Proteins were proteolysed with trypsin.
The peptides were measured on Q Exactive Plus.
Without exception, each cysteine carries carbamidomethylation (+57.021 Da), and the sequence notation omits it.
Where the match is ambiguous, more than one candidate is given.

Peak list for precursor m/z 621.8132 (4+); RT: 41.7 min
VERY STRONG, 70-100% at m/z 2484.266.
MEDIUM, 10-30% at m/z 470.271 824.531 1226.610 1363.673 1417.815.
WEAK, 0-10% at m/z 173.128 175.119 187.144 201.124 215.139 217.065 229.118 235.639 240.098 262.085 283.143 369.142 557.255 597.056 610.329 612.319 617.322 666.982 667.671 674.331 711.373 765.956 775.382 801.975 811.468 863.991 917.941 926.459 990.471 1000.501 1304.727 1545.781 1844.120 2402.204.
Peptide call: QQEVFDLIRDHISQTGM(ox)PPTR (prob. 90%)
Modifications: oxidation on M17; Formula: C106H170N32O35S; Theoretical neutral mass: 2483.2227 Da; Matched intensity: 29%; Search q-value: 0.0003
Peak labels: 175.119 [y1], 235.639 [y4 2+], 240.098 [b2-NH3], 369.142 [b3-NH3], 470.271 [y4], 610.329 [y6-CH4SO], 674.331 [y6], 775.382 [y7], 990.471 [y9], 1000.501 [y17 2+], 1226.610 [b10-H2O], 1363.673 [b11-H2O]